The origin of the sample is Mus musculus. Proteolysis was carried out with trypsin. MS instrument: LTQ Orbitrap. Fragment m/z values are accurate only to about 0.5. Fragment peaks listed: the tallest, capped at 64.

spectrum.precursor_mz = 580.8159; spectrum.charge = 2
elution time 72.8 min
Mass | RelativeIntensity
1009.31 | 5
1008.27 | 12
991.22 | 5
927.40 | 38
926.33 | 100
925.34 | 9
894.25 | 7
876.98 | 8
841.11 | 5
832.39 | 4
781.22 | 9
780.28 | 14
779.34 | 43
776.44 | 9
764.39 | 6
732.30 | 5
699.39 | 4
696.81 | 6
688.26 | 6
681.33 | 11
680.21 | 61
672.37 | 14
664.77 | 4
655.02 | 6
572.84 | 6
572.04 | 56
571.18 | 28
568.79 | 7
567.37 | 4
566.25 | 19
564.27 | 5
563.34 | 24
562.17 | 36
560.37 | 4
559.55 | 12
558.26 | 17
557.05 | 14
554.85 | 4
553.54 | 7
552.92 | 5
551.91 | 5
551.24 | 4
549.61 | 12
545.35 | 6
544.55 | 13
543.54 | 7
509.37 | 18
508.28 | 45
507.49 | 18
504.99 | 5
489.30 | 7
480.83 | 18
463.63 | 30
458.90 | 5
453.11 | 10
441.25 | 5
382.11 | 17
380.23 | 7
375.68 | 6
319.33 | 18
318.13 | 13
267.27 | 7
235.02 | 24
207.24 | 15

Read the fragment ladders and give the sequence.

The neutral mass is 1159.617 Da for the 2+ precursor at m/z 580.8159.

y series, reading in from the C-terminus, initial value water plus a proton (19.018):
y(n) 380.23: +361.21 = a gap of unknown composition
y(n) 566.25: +186.02 = W
y(n) 680.21: +113.96 = N
y(n) 779.34: +99.13 = V
y(n) 926.33: +146.99 = F
Difference between MH+ and the last y ion: 234.29 = tentatively A + Y, or F + S, or H + P, or M(+15.99) + S, order unknown

We read the b series from the N-terminus, starting from a proton (1.007):
b2 235.02: +234.01 = tentatively A + Y, or F + S, or H + P, or M(+15.99) + S, order unknown
b3 382.11: +147.09 = F
b(n) 894.25: +512.14 = a gap of unknown composition
b(n) 1008.27: +114.02 = N
From the last b ion up to MH+ less water: 134.34 = a gap of unknown composition

b 894.25 plus y 380.23 differs from the neutral mass plus two protons by 112.85 = L/I

These singly charged ions give only part of the sequence: {234.01}FVNWLN{134.34}. Mass does not tell L from I, so L stands for either.

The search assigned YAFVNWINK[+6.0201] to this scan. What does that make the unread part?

234.01 Da is YA, whose residues add up to 234.100.
134.34 Da is K[+6.0201], whose residues add up to 134.115.
Calculated mass 1159.612 Da; observed 1159.617 Da.

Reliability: near certain, 99%
Labelled peaks: 380.23 y3, 566.25 y4, 680.21 y5, 779.34 y6, 926.33 y7, 463.63 y7++, 235.02 b2, 382.11 b3, 894.25 b7, 1008.27 b8, 764.39 b6-NH3, 453.11 a4, 572.04 precursor-H2O++, 567.37 y4 13C, 681.33 y5 13C, 780.28 y6 13C, 927.40 y7 13C, 1009.31 b8 13C